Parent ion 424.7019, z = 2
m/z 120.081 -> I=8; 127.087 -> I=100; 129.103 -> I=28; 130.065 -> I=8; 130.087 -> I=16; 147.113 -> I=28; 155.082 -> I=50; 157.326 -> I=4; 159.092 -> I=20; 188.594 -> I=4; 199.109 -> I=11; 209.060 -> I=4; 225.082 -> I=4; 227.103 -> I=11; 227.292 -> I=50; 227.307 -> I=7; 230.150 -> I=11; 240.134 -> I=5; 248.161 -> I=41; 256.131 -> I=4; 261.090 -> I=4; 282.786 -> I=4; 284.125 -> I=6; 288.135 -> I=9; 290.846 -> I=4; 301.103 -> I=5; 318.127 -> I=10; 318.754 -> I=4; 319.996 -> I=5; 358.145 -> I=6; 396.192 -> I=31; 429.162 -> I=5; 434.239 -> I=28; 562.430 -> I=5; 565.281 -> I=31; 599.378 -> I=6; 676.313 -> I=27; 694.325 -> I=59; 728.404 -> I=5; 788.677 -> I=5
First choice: GPEMWTK
Confidence: 99%
Chemical formula: C38H57N9O11S | Error: -0.7 ppm | Matched intensity: 79% | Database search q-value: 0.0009 | Cleavage: one end was not made by the enzyme
Fragment ions:
a2: 127.087
y5: 694.325
b2: 155.082
y2: 248.161
y4: 565.281
y6++: 396.192
y3: 434.239
y1-H2O: 129.103
y1: 147.113
y5-H2O: 676.313
W immonium: 159.092
y1-NH3: 130.087
PE internal: 227.103
PE-CO internal: 199.109
y2-H2O: 230.150
MW internal: 318.127
WT internal: 288.135
b3: 284.125
PEM internal: 358.145
EM internal: 261.090
a3: 256.131

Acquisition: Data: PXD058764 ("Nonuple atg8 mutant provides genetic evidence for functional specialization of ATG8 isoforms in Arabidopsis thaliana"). organism=Arabidopsis thaliana. Recorded for this sample: strain: Col-0; material: seedlings, 7-day-old; extract: streptavidin pull-down of biotinylated proteins, on-bead trypsin digest. Protein cleavage by trypsin. Instrument: Orbitrap Exploris 480; fragmentation: HCD.